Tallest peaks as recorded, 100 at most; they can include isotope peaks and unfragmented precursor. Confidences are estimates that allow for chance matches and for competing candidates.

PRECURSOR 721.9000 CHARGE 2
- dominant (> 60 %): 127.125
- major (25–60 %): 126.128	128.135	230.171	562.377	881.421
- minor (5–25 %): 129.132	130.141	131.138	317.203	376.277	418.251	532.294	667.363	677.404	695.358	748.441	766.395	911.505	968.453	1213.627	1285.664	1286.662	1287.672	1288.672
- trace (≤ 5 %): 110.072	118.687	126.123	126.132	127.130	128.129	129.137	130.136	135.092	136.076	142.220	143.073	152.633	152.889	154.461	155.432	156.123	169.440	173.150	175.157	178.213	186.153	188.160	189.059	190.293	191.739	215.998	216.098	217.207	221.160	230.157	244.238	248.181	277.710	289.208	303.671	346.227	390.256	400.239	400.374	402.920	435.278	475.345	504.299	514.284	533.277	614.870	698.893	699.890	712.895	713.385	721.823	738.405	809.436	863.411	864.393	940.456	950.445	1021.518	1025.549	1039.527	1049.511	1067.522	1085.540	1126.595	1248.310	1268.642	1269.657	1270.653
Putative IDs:
1. [TMT6plex]-STNYADSVK[TMT6plex] 99%
Modified residues: a TMT 6/10/11-plex tag on the N-terminus and a TMT 6/10/11-plex tag on K9
Formula: C57[13C]8H105N13[15N]2O21
Matched intensity: 82%
Cleavages seen: 8 of 8
Precursor neutral mass: 1441.785 Da
Peptide ends: one end was not made by the enzyme
Residues the ladder does not order: none
Peak labels:
376.277  y1
475.345  y2
562.377  y3
677.404  y4
748.441  y5
911.505  y6
1025.549  y7
1126.595  y8
317.203  b1
418.251  b2
532.294  b3
695.358  b4
766.395  b5
881.421  b6
968.453  b7
1067.522  b8
400.239  b2-H2O
514.284  b3-H2O
863.411  b6-H2O
864.393  b6-NH3
950.445  b7-H2O
1049.511  b8-H2O
289.208  a1
390.256  a2
504.299  a3
667.363  a4
738.405  a5
940.456  a7
1039.527  a8
712.895  precursor-H2O++
713.385  precursor-NH3++
216.098  int(TN)
136.076  Imm-Y
230.171  tag ion
126.123  tag reporter
126.128  tag reporter
126.132  tag reporter
127.125  tag reporter
127.130  tag reporter
128.129  tag reporter
128.135  tag reporter
129.132  tag reporter
129.137  tag reporter
130.136  tag reporter
130.141  tag reporter
131.138  tag reporter

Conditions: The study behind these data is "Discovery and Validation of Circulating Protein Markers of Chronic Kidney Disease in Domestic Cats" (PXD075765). Sample species: Felis catus. For digestion, trypsin was used. The instrument was Orbitrap Fusion Lumos.